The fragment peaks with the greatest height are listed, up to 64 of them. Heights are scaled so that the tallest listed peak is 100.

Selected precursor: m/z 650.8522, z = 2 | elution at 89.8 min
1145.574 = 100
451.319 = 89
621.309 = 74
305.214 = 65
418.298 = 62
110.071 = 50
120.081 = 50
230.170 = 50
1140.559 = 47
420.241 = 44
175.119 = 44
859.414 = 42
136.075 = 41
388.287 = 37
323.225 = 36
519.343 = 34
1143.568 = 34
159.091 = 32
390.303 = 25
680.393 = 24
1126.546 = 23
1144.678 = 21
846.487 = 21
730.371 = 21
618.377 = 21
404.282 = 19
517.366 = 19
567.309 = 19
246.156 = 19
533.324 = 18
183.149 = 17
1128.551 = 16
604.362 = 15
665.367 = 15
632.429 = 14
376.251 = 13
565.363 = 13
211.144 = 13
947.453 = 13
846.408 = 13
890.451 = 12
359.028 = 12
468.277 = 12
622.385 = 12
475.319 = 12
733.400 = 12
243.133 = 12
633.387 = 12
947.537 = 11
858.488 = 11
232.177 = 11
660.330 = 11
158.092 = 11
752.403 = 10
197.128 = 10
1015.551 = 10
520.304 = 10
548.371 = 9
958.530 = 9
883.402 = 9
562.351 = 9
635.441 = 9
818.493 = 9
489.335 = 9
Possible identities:
1. [TMTpro]-LFDFNNAR	fairly high
Chemical formula: C53[13C]7H90N14[15N]2O16; Matched intensity: 25%; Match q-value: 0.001; Protein's organism: Mus musculus; Precursor neutral mass: 1299.690 Da; Stretches of unproven order: F4-N6
Peaks accounted for:
1145.574 = 100 "none"
451.319 = 89 "none"
621.309 = 74 "y5"
305.214 = 65 "intact tag"
418.298 = 62 "b1"
110.071 = 50 "none"
120.081 = 50 "immonium F"
230.170 = 50 "none"
1140.559 = 47 "none"
420.241 = 44 "none"
175.119 = 44 "y1"
859.414 = 42 "none"
136.075 = 41 "none"
388.287 = 37 "none"
323.225 = 36 "none"
519.343 = 34 "none"
1143.568 = 34 "none"
159.091 = 32 "none"
390.303 = 25 "a1"
680.393 = 24 "b3"
1126.546 = 23 "none"
1144.678 = 21 "none"
846.487 = 21 "none"
730.371 = 21 "none"
618.377 = 21 "none"
404.282 = 19 "none"
517.366 = 19 "none"
567.309 = 19 "none"
246.156 = 19 "y2"
533.324 = 18 "none"
183.149 = 17 "none"
1128.551 = 16 "none"
604.362 = 15 "none"
665.367 = 15 "none"
632.429 = 14 "none"
376.251 = 13 "none"
565.363 = 13 "b2"
211.144 = 13 "none"
947.453 = 13 "none"
846.408 = 13 "none"
890.451 = 12 "none"
359.028 = 12 "none"
468.277 = 12 "none"
622.385 = 12 "none"
475.319 = 12 "none"
733.400 = 12 "none"
243.133 = 12 "none"
633.387 = 12 "none"
947.537 = 11 "none"
858.488 = 11 "none"
232.177 = 11 "none"
660.330 = 11 "none"
158.092 = 11 "y1-NH3"
752.403 = 10 "none"
197.128 = 10 "none"
1015.551 = 10 "none"
520.304 = 10 "none"
548.371 = 9 "none"
958.530 = 9 "none"
883.402 = 9 "y7"
562.351 = 9 "none"
635.441 = 9 "none"
818.493 = 9 "none"
489.335 = 9 "none"

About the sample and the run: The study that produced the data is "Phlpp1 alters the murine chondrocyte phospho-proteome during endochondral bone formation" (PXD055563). Material from Mus musculus was analysed. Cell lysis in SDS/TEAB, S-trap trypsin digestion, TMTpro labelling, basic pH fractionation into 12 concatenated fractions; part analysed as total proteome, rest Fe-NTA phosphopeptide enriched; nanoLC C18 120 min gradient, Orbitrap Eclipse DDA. Recorded for this sample: material: chondrocytes; extract: total protein (unenriched); fraction: 03. The peptides come from proteins digested with trypsin.